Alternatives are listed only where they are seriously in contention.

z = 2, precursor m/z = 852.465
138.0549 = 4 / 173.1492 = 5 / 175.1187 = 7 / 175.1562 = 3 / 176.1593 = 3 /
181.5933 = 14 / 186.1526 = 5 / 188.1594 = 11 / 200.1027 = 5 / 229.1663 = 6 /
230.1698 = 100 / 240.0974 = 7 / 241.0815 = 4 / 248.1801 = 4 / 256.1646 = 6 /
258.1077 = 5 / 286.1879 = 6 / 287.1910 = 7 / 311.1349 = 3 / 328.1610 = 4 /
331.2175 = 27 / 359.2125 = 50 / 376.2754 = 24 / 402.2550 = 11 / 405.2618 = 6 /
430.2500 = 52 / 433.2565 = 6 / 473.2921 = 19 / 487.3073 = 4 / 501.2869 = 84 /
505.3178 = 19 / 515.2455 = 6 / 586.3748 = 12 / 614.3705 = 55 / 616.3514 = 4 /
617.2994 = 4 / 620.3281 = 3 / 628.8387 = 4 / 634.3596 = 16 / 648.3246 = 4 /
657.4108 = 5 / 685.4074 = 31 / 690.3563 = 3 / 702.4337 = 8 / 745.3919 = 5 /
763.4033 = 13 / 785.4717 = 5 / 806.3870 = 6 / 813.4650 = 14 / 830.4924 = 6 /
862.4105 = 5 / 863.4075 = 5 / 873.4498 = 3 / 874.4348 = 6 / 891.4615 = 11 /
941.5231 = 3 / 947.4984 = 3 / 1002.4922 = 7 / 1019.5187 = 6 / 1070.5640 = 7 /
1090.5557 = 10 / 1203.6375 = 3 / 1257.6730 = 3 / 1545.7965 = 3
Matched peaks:
ion	m/z
y_1	376.2754
y_2	505.3178
y_3	634.3596
y_4	763.4033
y_5	891.4615
y_6	1019.5187
y_7	1090.5557
y_8	1203.6375
b_1	359.2125
b_2	430.2500
b_3	501.2869
b_4	614.3705
b_5	685.4074
b_6	813.4650
b_7	941.5231
b_8	1070.5640
y_2-H2O	487.3073
y_3-H2O	616.3514
y_4-H2O	745.3919
y_5-H2O	873.4498
y_5-NH3	874.4348
y_6-NH3	1002.4922
y_9-H2O++	628.8387
a_1	331.2175
a_2	402.2550
a_3	473.2921
a_4	586.3748
a_5	657.4108
a_6	785.4717
AQ internal	200.1027
QE-H2O internal	240.0974
AAL internal	256.1646
QE internal	258.1077
AQQ internal	328.1610
whole tag	230.1698
Top hit: [TMT6plex]-EAALAQQEEEK[TMT6plex]
Estimated probability: 99%
PTMs: a TMT 6/10/11-plex tag on the N-terminus and a TMT 6/10/11-plex tag on K11
Calculated monoisotopic mass: 1702.9143 Da
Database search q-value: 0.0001

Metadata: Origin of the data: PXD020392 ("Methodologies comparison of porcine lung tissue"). The sample material stems from Sus scrofa domesticus. The digest was prepared with trypsin. Run on Orbitrap Fusion Lumos, fragmented with HCD.